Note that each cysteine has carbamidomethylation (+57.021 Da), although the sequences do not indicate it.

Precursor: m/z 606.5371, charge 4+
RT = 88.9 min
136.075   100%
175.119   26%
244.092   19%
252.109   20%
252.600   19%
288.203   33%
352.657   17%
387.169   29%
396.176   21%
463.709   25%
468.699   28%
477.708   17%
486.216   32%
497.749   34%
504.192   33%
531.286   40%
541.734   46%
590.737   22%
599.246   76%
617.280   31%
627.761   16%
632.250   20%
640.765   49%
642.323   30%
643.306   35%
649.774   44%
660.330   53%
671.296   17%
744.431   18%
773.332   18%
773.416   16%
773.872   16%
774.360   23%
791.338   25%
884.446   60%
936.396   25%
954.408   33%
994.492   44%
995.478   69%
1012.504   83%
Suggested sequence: HNHDLSSYQDTIQQ(-nh3)LENELR (prob. 0.65); HNHDLSSYQDTIQ(-nh3)QLENELR (prob. 0.10)
Observed mass: 2422.119 Da
Peak assignments (first sequence): y1 +R 175.119, y2 +L 288.203, y4 +NE 531.286, y5 +E 660.330, y6 +L 773.416, y7 +Q(-nh3) 884.446, y8 +Q 1012.504, b2 +HN 252.109, b4 +HD 504.192, b4²⁺ 252.600, b5 +L 617.280, b6²⁺ +S 352.657, b7 +S 791.338, b7²⁺ 396.176, b8 +Y 954.408, b8²⁺ 477.708, b9²⁺ +Q 541.734, b10²⁺ +D 599.246, b11²⁺ +T 649.774, y5-H2O 642.323, y5-NH3 643.306, y8-H2O 994.492, y8-NH3 995.478, y8-H2O²⁺ 497.749, b4-NH3²⁺ 244.092, b7-H2O 773.332, b7-H2O²⁺ 387.169, b8-H2O 936.396, b8-H2O²⁺ 468.699, b10-NH3²⁺ 590.737, b11-H2O²⁺ 640.765, int(LENE) 486.216, imm Y 136.075

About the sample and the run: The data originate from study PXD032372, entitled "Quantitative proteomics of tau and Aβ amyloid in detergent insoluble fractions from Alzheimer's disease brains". Organism of origin: Homo sapiens. Sample details: material: frontal cortex; clinical group: Alzheimer's disease. Proteins were subjected to digestion with trypsin. Mass spectrometer: Orbitrap Eclipse. Fragmentation method: HCD.